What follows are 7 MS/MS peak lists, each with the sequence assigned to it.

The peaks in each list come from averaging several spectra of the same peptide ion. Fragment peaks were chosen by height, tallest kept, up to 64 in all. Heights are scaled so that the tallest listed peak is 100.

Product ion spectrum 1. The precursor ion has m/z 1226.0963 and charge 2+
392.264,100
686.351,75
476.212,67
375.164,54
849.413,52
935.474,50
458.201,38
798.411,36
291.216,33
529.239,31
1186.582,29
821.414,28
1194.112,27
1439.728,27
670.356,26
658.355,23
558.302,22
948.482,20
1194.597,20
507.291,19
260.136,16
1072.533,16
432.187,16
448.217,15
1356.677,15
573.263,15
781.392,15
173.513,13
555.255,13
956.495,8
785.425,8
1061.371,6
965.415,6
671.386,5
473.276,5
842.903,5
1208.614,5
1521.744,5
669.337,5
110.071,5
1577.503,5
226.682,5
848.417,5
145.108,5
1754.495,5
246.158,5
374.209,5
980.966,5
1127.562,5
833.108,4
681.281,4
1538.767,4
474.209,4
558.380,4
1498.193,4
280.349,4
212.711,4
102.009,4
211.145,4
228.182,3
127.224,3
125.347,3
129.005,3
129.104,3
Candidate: [iTRAQ4plex]-DDTPIYVM[Oxidation]GINHHQYDTK[iTRAQ4plex]
Match probability: 0.99
Peak annotations:
392.264,100 y2
686.351,75 b5
476.212,67 b3
375.164,54 b2
849.413,52 b6
935.474,50 y6
458.201,38 b3-H2O
798.411,36 y5
291.216,33 y1
529.239,31 unassigned
1186.582,29 y8
821.414,28 a6
1194.112,27 parent-CH4SO++
1439.728,27 y11-CH4SO
670.356,26 y4
658.355,23 a5
558.302,22 unassigned
948.482,20 b7
1194.597,20 parent-CH4SO++ iso1
507.291,19 y3
260.136,16 b1
1072.533,16 y7
432.187,16 internal M[Oxidation]GIN
448.217,15 a3
1356.677,15 y10
573.263,15 b4
781.392,15 y5-NH3
173.513,13 unassigned
555.255,13 b4-H2O
956.495,8 unassigned
785.425,8 unassigned
1061.371,6 unassigned
965.415,6 unassigned
671.386,5 unassigned
473.276,5 internal PIYV
842.903,5 unassigned
1208.614,5 unassigned
1521.744,5 unassigned
669.337,5 unassigned
110.071,5 imm H
1577.503,5 unassigned
226.682,5 unassigned
848.417,5 unassigned
145.108,5 cleaved tag
1754.495,5 unassigned
246.158,5 unassigned
374.209,5 internal PIY
980.966,5 unassigned
1127.562,5 unassigned
833.108,4 unassigned
681.281,4 unassigned
1538.767,4 y12-CH4SO
474.209,4 unassigned
558.380,4 unassigned
1498.193,4 unassigned
280.349,4 unassigned
212.711,4 unassigned
102.009,4 unassigned
211.145,4 internal PI
228.182,3 unassigned
127.224,3 unassigned
125.347,3 unassigned
129.005,3 unassigned
129.104,3 unassigned

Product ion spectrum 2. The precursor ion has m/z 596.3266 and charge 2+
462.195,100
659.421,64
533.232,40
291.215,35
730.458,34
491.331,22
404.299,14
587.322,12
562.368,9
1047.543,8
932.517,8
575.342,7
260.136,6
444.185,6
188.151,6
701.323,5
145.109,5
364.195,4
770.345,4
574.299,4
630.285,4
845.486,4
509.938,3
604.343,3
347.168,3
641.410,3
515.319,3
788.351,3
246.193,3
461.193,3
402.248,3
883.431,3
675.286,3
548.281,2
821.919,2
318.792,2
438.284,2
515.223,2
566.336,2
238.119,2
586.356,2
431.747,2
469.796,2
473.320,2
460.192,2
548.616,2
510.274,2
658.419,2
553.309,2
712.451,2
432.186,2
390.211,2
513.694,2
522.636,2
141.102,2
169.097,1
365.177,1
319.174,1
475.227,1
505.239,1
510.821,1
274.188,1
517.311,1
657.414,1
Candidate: [iTRAQ4plex]-DSDAPASIK[iTRAQ4plex]
Match probability: 0.99
Peak annotations:
462.195,100 b3
659.421,64 y5
533.232,40 b4
291.215,35 y1
730.458,34 y6
491.331,22 y3
404.299,14 y2
587.322,12 parent-H2O++
562.368,9 y4
1047.543,8 unassigned
932.517,8 y8
575.342,7 unassigned
260.136,6 b1
444.185,6 b3-H2O
188.151,6 unassigned
701.323,5 b6
145.109,5 cleaved tag
364.195,4 unassigned
770.345,4 b7-H2O
574.299,4 unassigned
630.285,4 b5
845.486,4 y7
509.938,3 unassigned
604.343,3 unassigned
347.168,3 b2
641.410,3 y5-H2O
515.319,3 unassigned
788.351,3 b7
246.193,3 unassigned
461.193,3 unassigned
402.248,3 unassigned
883.431,3 b8-H2O
675.286,3 unassigned
548.281,2 unassigned
821.919,2 unassigned
318.792,2 unassigned
438.284,2 unassigned
515.223,2 b4-H2O
566.336,2 unassigned
238.119,2 unassigned
586.356,2 unassigned
431.747,2 unassigned
469.796,2 unassigned
473.320,2 y3-H2O
460.192,2 unassigned
548.616,2 unassigned
510.274,2 unassigned
658.419,2 unassigned
553.309,2 unassigned
712.451,2 y6-H2O
432.186,2 unassigned
390.211,2 unassigned
513.694,2 unassigned
522.636,2 unassigned
141.102,2 internal AP-CO
169.097,1 internal AP
365.177,1 unassigned
319.174,1 a2
475.227,1 unassigned
505.239,1 a4
510.821,1 unassigned
274.188,1 y1-NH3
517.311,1 unassigned
657.414,1 unassigned

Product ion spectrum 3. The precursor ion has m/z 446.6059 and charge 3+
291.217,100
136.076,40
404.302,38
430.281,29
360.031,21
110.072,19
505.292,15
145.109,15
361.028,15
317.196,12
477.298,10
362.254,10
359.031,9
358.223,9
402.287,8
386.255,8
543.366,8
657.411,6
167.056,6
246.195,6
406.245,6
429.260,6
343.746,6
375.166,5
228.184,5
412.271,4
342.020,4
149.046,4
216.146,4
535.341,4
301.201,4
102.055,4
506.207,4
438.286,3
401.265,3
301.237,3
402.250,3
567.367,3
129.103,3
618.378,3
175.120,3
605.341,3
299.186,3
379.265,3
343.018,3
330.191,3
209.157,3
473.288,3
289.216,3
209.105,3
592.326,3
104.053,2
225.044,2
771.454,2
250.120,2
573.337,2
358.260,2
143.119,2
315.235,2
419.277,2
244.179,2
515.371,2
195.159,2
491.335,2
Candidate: [iTRAQ4plex]-ATLLNNYLK[iTRAQ4plex]
Match probability: 0.99
Peak annotations:
291.217,100 y1
136.076,40 imm Y
404.302,38 y2
430.281,29 b3
360.031,21 unassigned
110.072,19 unassigned
505.292,15 unassigned
145.109,15 cleaved tag
361.028,15 unassigned
317.196,12 b2
477.298,10 unassigned
362.254,10 unassigned
359.031,9 unassigned
358.223,9 unassigned
402.287,8 a3
386.255,8 unassigned
543.366,8 b4
657.411,6 b5
167.056,6 unassigned
246.195,6 unassigned
406.245,6 unassigned
429.260,6 unassigned
343.746,6 unassigned
375.166,5 unassigned
228.184,5 unassigned
412.271,4 b3-H2O
342.020,4 unassigned
149.046,4 unassigned
216.146,4 b1
535.341,4 unassigned
301.201,4 unassigned
102.055,4 unassigned
506.207,4 unassigned
438.286,3 unassigned
401.265,3 unassigned
301.237,3 unassigned
402.250,3 unassigned
567.367,3 y3
129.103,3 unassigned
618.378,3 unassigned
175.120,3 unassigned
605.341,3 unassigned
299.186,3 b2-H2O
379.265,3 unassigned
343.018,3 unassigned
330.191,3 unassigned
209.157,3 unassigned
473.288,3 unassigned
289.216,3 unassigned
209.105,3 unassigned
592.326,3 unassigned
104.053,2 unassigned
225.044,2 unassigned
771.454,2 b6
250.120,2 unassigned
573.337,2 unassigned
358.260,2 unassigned
143.119,2 unassigned
315.235,2 unassigned
419.277,2 unassigned
244.179,2 unassigned
515.371,2 a4
195.159,2 unassigned
491.335,2 unassigned

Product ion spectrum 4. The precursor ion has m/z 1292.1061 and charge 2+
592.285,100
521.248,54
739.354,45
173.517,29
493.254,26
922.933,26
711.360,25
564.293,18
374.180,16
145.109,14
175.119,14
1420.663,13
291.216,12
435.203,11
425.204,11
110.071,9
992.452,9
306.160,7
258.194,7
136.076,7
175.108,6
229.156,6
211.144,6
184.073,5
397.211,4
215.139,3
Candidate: [iTRAQ4plex]-DGGFAFPPTEPLMSPMTLDEMR
Match probability: 0.90
Peak annotations:
592.285,100 b5
521.248,54 b4
739.354,45 b6
173.517,29 unassigned
493.254,26 a4
922.933,26 y16++
711.360,25 a6
564.293,18 a5
374.180,16 b3
145.109,14 cleaved tag
175.119,14 y1
1420.663,13 y12
291.216,12 unassigned
435.203,11 y3
425.204,11 internal PPTE
110.071,9 unassigned
992.452,9 y8
306.160,7 y2
258.194,7 unassigned
136.076,7 unassigned
175.108,6 unassigned
229.156,6 unassigned
211.144,6 internal PL
184.073,5 unassigned
397.211,4 unassigned
215.139,3 internal TL

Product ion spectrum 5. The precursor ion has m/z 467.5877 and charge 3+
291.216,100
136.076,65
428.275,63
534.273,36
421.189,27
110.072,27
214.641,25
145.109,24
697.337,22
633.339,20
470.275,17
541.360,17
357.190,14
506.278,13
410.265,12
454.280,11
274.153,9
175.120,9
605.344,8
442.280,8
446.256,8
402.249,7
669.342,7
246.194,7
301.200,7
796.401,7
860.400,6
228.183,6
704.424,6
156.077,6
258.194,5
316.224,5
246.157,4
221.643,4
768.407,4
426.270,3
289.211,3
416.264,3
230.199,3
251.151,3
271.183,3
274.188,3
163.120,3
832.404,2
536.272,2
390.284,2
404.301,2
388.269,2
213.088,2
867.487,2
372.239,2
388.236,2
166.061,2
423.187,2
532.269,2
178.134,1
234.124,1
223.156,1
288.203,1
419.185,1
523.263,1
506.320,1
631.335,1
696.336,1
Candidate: [iTRAQ4plex]-EM[Oxidation]IYYLHK[iTRAQ4plex]
Match probability: 0.99
Peak annotations:
291.216,100 y1
136.076,65 imm Y
428.275,63 y2
534.273,36 b3
421.189,27 b2
110.072,27 imm H
214.641,25 y2++
145.109,24 cleaved tag
697.337,22 b4
633.339,20 b4-CH4SO
470.275,17 b3-CH4SO
541.360,17 y3
357.190,14 b2-CH4SO
506.278,13 a3
410.265,12 y2-H2O
454.280,11 unassigned
274.153,9 b1
175.120,9 unassigned
605.344,8 unassigned
442.280,8 unassigned
446.256,8 parent-CH4SO+++
402.249,7 unassigned
669.342,7 a4
246.194,7 unassigned
301.200,7 unassigned
796.401,7 b5-CH4SO
860.400,6 b5
228.183,6 unassigned
704.424,6 y4
156.077,6 unassigned
258.194,5 unassigned
316.224,5 unassigned
246.157,4 a1
221.643,4 unassigned
768.407,4 unassigned
426.270,3 unassigned
289.211,3 unassigned
416.264,3 unassigned
230.199,3 unassigned
251.151,3 internal LH
271.183,3 y3++
274.188,3 y1-NH3
163.120,3 unassigned
832.404,2 a5
536.272,2 unassigned
390.284,2 unassigned
404.301,2 unassigned
388.269,2 unassigned
213.088,2 unassigned
867.487,2 y5
372.239,2 unassigned
388.236,2 unassigned
166.061,2 unassigned
423.187,2 unassigned
532.269,2 unassigned
178.134,1 unassigned
234.124,1 unassigned
223.156,1 internal LH-CO
288.203,1 unassigned
419.185,1 unassigned
523.263,1 unassigned
506.320,1 unassigned
631.335,1 unassigned
696.336,1 unassigned

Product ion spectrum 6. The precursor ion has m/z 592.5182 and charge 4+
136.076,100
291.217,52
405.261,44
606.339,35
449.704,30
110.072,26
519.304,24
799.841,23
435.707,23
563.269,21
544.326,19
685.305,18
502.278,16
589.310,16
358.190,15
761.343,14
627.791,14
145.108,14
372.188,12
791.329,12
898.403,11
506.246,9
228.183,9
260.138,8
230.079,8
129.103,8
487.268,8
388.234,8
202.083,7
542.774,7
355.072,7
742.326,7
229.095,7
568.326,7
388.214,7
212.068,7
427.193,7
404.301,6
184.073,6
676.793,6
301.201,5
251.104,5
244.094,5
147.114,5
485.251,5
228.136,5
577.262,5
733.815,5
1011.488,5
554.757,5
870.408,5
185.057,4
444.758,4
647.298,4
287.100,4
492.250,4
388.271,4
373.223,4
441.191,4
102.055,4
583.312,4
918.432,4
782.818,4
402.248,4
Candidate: [iTRAQ4plex]-DLNC[Carbamidomethyl]NHLNEDNDYSNNK[iTRAQ4plex]
Match probability: 0.99
Peak annotations:
136.076,100 imm Y
291.217,52 y1
405.261,44 y2
606.339,35 y4
449.704,30 b6++
110.072,26 imm H
519.304,24 y3
799.841,23 b12++
435.707,23 unassigned
563.269,21 b8++
544.326,19 unassigned
685.305,18 b10++
502.278,16 y3-NH3
589.310,16 y4-NH3
358.190,15 unassigned
761.343,14 b5
627.791,14 b9++
145.108,14 cleaved tag
372.188,12 unassigned
791.329,12 b12-NH3++
898.403,11 b6
506.246,9 b7++
228.183,9 unassigned
260.138,8 b1
230.079,8 internal DN
129.103,8 unassigned
487.268,8 b3
388.234,8 y2-NH3
202.083,7 internal SN
542.774,7 unassigned
355.072,7 unassigned
742.326,7 b11++
229.095,7 internal NN
568.326,7 unassigned
388.214,7 unassigned
212.068,7 unassigned
427.193,7 unassigned
404.301,6 unassigned
184.073,6 internal SN-H2O
676.793,6 b10-NH3++
301.201,5 unassigned
251.104,5 internal YS
244.094,5 internal NE
147.114,5 unassigned
485.251,5 unassigned
228.136,5 internal LN
577.262,5 unassigned
733.815,5 b11-NH3++
1011.488,5 b7
554.757,5 b8-NH3++
870.408,5 a6
185.057,4 unassigned
444.758,4 unassigned
647.298,4 b4
287.100,4 unassigned
492.250,4 unassigned
388.271,4 unassigned
373.223,4 b2
441.191,4 b6-NH3++
102.055,4 imm E
583.312,4 unassigned
918.432,4 unassigned
782.818,4 unassigned
402.248,4 unassigned

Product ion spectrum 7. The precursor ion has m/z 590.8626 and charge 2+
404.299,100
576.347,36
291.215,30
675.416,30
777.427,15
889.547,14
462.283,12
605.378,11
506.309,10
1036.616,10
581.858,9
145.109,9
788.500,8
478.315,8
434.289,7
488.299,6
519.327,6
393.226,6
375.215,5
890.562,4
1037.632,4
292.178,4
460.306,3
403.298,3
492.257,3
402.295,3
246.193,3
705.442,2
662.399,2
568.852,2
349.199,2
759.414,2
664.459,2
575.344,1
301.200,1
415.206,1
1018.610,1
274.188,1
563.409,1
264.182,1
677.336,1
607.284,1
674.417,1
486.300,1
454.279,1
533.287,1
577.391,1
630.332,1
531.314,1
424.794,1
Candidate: [iTRAQ4plex]-FTIVGDIK[iTRAQ4plex]
Match probability: 0.99
Peak annotations:
404.299,100 y2
576.347,36 y4
291.215,30 y1
675.416,30 y5
777.427,15 b6
889.547,14 y7
462.283,12 unassigned
605.378,11 b4
506.309,10 b3
1036.616,10 unassigned
581.858,9 parent-H2O++
145.109,9 cleaved tag
788.500,8 y6
478.315,8 a3
434.289,7 unassigned
488.299,6 b3-H2O
519.327,6 y3
393.226,6 b2
375.215,5 b2-H2O
890.562,4 y7 iso1
1037.632,4 unassigned
292.178,4 b1
460.306,3 unassigned
403.298,3 unassigned
492.257,3 unassigned
402.295,3 unassigned
246.193,3 unassigned
705.442,2 unassigned
662.399,2 b5
568.852,2 unassigned
349.199,2 unassigned
759.414,2 b6-H2O
664.459,2 unassigned
575.344,1 unassigned
301.200,1 unassigned
415.206,1 unassigned
1018.610,1 unassigned
274.188,1 y1-NH3
563.409,1 unassigned
264.182,1 a1
677.336,1 unassigned
607.284,1 unassigned
674.417,1 unassigned
486.300,1 unassigned
454.279,1 unassigned
533.287,1 unassigned
577.391,1 a4
630.332,1 unassigned
531.314,1 unassigned
424.794,1 unassigned

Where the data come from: The specimen is from Plasmodium falciparum. Dissociation method: HCD.